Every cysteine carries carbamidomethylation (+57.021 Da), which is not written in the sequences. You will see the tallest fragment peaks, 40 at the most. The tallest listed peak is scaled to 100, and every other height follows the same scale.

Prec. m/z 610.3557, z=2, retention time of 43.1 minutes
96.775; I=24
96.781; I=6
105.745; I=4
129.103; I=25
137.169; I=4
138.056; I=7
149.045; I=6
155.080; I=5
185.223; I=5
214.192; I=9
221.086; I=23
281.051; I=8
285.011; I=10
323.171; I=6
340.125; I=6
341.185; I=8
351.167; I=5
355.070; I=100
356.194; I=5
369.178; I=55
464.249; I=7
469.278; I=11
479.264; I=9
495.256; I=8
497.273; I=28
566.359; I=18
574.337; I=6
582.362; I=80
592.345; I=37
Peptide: VQQLINTYIK
How sure: high, 90%
Mods: none
Chemical formula: C56H94N14O16
Precursor error: -0.3 ppm
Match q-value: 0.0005
From protein: Uncharacterized protein (J5227_07650, A0A8I1WGB1)
Location: 100-109
Taxon: Bacillus subtilis
Order taken from the database: V1-Q3, N6-K10
Peak labels: b5+ = 582.362, y1-H2O+ = 129.103, b4+ = 469.278, b3+ = 356.194

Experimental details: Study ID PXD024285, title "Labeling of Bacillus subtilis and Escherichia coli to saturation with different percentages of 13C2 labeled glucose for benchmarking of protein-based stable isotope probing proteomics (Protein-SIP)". The study's record names Escherichia coli and Bacillus subtilis subsp. subtilis 6051-HGW. Sample details: strain: ATCC 6051; material: cells; medium: Bacillus minimal medium with glucose; treatment: glucose-2-13C labeling; dose: 0% 13C2 glucose (natural abundance). The digesting enzyme was trypsin. Note that the data were acquired on Q Exactive Plus with HCD fragmentation.